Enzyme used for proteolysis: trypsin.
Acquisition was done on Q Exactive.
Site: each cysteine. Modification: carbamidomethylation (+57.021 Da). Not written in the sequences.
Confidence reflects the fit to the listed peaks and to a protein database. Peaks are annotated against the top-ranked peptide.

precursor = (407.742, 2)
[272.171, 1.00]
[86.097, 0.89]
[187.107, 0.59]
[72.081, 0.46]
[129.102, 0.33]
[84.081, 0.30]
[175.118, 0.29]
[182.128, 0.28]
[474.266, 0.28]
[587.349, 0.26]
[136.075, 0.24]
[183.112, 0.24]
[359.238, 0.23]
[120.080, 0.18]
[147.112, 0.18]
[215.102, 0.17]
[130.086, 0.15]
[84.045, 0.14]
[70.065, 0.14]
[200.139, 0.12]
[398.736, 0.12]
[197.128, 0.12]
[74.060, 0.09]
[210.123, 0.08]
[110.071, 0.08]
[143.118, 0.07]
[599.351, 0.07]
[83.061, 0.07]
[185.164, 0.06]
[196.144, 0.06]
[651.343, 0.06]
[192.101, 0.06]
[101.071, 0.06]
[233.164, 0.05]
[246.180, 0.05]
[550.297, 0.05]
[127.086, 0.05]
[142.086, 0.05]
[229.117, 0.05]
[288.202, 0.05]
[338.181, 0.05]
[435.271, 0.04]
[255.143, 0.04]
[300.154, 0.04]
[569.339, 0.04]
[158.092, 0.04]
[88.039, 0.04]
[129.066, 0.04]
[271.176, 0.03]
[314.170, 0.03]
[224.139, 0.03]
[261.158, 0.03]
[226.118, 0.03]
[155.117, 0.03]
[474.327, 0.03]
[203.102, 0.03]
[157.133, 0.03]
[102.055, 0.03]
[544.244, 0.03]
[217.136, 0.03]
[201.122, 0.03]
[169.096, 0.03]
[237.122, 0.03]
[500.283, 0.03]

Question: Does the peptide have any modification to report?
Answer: None.

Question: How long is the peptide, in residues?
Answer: The peptide has 7 residues.

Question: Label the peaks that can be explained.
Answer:
175.118  y1 +R
288.202  y2 +I
359.238  y3 +A
474.266  y4 +D
587.349  y5 +L
158.092  y1-NH3
271.176  y2-NH3
569.339  y5-H2O
210.123  b2-H2O
101.071  a1
200.139  a2
398.736  p-H2O^2+
300.154  int LDA
72.081  imm. V
84.045  imm. Q-NH3
86.097  imm. L/I
88.039  imm. D

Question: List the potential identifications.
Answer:
* QVLDAIR (prob. 99%)

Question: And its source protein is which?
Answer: Large ribosomal subunit protein eL6 (MEDL_9255, A0A8S3QFA8), residues 147 to 153.

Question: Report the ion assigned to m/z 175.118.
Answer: m/z: 175.118 | Ion: y1 | Description: the last residue (R), charge 1+

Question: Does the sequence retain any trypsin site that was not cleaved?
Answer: Missed sites: 0.

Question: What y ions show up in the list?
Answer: y1, y2, y3, y4 and y5.